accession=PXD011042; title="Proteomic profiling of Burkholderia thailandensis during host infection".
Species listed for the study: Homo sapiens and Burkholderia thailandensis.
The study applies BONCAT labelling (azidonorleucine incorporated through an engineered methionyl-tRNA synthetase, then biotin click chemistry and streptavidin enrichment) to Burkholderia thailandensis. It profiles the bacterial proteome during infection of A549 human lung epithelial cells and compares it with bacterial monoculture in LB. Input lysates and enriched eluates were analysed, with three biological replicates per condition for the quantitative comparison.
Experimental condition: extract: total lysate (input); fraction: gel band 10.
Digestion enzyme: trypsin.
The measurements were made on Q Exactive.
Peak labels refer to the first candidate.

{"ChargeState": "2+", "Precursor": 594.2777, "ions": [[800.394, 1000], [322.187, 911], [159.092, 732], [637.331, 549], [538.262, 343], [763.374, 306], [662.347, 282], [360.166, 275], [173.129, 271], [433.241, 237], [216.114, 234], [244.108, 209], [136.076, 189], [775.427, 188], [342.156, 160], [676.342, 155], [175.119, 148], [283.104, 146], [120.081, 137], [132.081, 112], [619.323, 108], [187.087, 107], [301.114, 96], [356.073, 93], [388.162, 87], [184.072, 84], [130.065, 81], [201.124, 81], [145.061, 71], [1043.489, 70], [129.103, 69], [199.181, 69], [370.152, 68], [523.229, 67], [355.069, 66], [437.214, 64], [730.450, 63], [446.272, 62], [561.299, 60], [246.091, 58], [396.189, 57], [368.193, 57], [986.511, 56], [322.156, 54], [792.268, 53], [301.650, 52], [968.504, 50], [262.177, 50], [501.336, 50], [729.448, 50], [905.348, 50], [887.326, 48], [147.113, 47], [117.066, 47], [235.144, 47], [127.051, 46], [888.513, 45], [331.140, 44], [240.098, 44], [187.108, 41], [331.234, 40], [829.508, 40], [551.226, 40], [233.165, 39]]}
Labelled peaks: 175.119 y1 +R, 322.187 y2 +F, 437.214 y3 +D, 538.262 y4 +T, 637.331 y5 +V, 800.394 y6 +Y, 1043.489 y8 +GW, 145.061 b2 +GS, 388.162 b4 +GW, 551.226 b5 +Y, 619.323 y5-H2O, 127.051 b2-H2O, 184.072 b3-H2O, 370.152 b4-H2O, 117.066 a2, 360.166 a4, 523.229 a5, 173.129 VT-CO internal, 201.124 VT internal, 216.114 GW-CO internal, 244.108 GW internal, 331.140 SGW internal, 120.081 immonium F, 136.076 immonium Y, 159.092 immonium W
Candidate peptides:
#1 GSGWYVTDFR, 99%
Mods: none | Elemental formula: C55H74N14O16 | Error: +0.1 ppm | Intensity explained: 63% | Backbone bonds with an ion: 7 of 9 | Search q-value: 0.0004 | Taxon: Burkholderia thailandensis | Observed mass: 1186.541 Da | Order not fixed by the main ion series: G1-S2, G3-W4